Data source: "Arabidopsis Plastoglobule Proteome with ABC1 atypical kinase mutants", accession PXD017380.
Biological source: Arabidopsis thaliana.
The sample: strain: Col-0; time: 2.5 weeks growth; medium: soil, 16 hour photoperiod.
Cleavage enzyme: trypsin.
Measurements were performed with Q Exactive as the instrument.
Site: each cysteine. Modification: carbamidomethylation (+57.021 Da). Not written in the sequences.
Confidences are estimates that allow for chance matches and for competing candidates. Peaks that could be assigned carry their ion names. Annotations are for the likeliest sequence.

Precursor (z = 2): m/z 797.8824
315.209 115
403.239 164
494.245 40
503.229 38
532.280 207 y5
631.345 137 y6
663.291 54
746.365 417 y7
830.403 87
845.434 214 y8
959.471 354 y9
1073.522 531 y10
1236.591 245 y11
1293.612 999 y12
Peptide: MAVGYNNVDVEAANK (confident, 99%)
Molecular formula: C67H107N19O24S; Backbone bonds with an ion: 8 of 14; Termini: one end was not made by the enzyme; Order not shown by the fragments: M1-V3, E11-K15